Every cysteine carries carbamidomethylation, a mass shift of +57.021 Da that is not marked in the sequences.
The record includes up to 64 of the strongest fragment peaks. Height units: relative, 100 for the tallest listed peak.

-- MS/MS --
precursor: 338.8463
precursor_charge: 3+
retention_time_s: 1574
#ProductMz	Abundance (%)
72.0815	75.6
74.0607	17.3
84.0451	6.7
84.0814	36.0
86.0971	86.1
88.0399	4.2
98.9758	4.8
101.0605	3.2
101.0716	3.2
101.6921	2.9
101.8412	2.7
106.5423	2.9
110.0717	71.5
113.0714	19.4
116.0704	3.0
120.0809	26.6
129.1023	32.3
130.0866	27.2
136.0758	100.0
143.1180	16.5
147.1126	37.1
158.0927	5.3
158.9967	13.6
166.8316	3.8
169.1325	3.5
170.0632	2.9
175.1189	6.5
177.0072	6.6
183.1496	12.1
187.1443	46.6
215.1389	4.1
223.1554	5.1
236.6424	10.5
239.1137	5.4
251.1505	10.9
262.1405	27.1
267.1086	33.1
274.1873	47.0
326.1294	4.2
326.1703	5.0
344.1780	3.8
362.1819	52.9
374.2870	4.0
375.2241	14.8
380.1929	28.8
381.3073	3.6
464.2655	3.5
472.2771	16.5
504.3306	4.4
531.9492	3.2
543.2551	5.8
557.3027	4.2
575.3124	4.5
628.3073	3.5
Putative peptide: HELYPLDK
Probability correct: 99%
Mods: none
Elemental formula: C47H71N11O14
Theoretical neutral mass: 1013.5182 Da
Mass error: -1.1 ppm
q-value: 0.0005
Observed mass: 1013.517 Da
Order not shown by the fragments: H1-E2
Ions assigned: y1 = 147.11, y1++ = 74.06, y2 = 262.14, y3 = 375.22, y4 = 472.28, y4++ = 236.64, b2 = 267.11, b3 = 380.19, b4 = 543.26, y1-H2O = 129.10, y1-NH3 = 130.09, b3-H2O = 362.18, a2 = 239.11, int PLD = 326.17, immonium E-H2O = 84.05, immonium K-NH3 = 84.08, immonium L/I = 86.10, immonium D = 88.04, immonium H = 110.07, immonium Y = 136.08

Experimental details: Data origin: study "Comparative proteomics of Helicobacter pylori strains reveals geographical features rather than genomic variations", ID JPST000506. Recorded for this sample: organism: Helicobacter pylori. Proteolysis: trypsin.